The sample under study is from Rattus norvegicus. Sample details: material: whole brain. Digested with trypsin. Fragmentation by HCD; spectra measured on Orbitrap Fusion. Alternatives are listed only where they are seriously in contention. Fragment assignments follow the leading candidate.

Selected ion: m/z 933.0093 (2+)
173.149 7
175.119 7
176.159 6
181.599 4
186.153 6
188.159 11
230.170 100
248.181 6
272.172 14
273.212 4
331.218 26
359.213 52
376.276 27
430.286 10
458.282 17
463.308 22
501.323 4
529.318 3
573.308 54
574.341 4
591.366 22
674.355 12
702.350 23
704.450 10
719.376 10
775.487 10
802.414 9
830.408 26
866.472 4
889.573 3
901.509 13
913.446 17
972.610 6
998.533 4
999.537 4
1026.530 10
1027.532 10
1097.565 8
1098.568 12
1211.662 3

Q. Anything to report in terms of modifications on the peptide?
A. Yes, modified as follows: a TMT 6/10/11-plex tag on the N-terminus, oxidation on M6 and a TMT 6/10/11-plex tag on K12.

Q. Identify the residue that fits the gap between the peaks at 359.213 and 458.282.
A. The gap comes to 99.069. The residue that fits is valine (V), residue mass 99.068.

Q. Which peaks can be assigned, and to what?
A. 376.276 = y1 | 463.308 = y2 | 591.366 = y3 | 704.450 = y4 | 775.487 = y5 | 359.213 = b1 | 458.282 = b2 | 573.308 = b3 | 702.350 = b4 | 830.408 = b5 | 574.341 = y3-NH3 | 913.446 = b6-CH4SO | 1026.530 = b7-CH4SO | 1097.565 = b8-CH4SO | 331.218 = a1 | 430.286 = a2 | 674.355 = a4 | 802.414 = a5 | 230.170 = tag ion | 1027.532 = b7-CH4SO iso1

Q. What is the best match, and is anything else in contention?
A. (tmt)-EVDEQM(ox)LAIQSK(tmt), probability 99%